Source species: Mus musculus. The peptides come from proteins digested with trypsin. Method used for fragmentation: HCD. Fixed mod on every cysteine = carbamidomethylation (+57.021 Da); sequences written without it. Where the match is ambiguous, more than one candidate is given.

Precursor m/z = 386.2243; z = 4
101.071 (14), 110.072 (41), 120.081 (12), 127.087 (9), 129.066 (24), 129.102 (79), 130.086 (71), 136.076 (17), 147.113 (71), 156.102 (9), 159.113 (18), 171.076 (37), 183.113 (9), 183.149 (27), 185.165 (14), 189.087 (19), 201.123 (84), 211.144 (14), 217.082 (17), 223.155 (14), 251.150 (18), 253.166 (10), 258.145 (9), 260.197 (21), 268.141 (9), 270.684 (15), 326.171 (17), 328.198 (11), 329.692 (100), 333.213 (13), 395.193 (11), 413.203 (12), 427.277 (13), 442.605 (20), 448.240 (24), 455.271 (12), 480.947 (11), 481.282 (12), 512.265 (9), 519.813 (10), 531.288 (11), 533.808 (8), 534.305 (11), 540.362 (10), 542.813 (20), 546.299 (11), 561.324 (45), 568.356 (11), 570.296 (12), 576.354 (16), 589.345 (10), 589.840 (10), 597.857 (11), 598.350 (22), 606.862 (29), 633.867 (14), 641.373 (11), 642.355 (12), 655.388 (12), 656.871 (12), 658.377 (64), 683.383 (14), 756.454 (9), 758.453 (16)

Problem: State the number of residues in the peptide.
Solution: 13 residues long.

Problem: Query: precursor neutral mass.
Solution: Computed: 1540.868 Da. Method: (m/z − 1.00728) × 4.

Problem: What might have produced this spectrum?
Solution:
- TDIQRGLVLRNEK	very high

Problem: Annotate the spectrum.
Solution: y1-H2O+ 129.102 | y1-NH3+ 130.086 | y1+ 147.113 | y10++ 606.862 | y10-NH3++ 598.350 | y11+++ 442.605 | a2+ 189.087 | b2+ 217.082 | y6+ 758.453 | b11++ 633.867 | Q immonium 101.071 | y5-NH3+ 642.355 | internal IQRG 455.271 | y12+++ isotope 481.282 | y5-H2O+ 641.373 | y12+++ 480.947 | y10-H2O++ 597.857 | y4+ 546.299 | y2-H2O+ 258.145

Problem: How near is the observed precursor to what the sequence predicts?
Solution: Theoretical m/z 386.2244; mass error -0.3 ppm.

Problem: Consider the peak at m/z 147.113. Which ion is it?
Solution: The m/z 147.113 peak is y1+, meaning the last residue (K), charge 1+.

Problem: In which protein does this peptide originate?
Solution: ATP-dependent 6-phosphofructokinase, liver type (Pfkl, P12382), residues 617 to 629.